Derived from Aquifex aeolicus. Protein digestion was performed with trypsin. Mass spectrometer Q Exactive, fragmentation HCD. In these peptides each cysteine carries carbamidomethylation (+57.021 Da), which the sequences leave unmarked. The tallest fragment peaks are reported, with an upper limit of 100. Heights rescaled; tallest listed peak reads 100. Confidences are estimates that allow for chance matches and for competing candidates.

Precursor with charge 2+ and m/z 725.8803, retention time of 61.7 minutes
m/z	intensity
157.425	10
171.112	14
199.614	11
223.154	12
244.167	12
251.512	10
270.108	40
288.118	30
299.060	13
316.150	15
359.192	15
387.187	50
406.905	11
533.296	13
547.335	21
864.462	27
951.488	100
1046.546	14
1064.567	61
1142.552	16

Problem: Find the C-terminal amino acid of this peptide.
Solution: Lysine (K).

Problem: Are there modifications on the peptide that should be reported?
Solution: No, none to report.

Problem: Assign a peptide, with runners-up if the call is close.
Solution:
#1 ASEVISTTDRFPK (99%)

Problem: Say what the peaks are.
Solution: y2 244.17, b3-H2O 270.11, b3 288.12, int SEV 316.15, a4 359.19, b4 387.19, y4 547.34, y7 864.46, y8 951.49, y9-H2O 1046.55, y9 1064.57

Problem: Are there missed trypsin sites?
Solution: Missed after R10; count 1.